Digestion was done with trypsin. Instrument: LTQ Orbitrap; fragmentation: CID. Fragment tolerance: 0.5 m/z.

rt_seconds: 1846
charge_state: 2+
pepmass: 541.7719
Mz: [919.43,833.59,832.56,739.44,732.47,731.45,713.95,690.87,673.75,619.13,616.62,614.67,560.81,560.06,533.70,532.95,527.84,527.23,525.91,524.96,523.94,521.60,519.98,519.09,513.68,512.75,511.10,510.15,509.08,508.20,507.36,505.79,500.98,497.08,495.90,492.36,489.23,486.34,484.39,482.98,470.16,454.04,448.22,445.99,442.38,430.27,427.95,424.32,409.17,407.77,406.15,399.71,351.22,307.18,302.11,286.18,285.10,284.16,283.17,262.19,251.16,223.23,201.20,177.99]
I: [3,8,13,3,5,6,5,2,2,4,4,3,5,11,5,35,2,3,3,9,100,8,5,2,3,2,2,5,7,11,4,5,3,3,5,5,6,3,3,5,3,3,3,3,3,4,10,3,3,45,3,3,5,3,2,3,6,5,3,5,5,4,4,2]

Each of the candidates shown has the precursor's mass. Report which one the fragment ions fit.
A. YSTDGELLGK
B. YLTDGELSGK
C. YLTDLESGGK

The answer is A. The b and y ions that match come to 7 for A, 2 for B and 1 for C.

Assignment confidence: 95%
Fragment ions:
  523.94 b5
  407.77 y8-18^2
  532.95 parent-18^2
  832.56 y8
  524.96 b5 iso1
  833.59 y8 iso1
  731.45 y7
  251.16 b2
  223.23 a2
  430.27 y4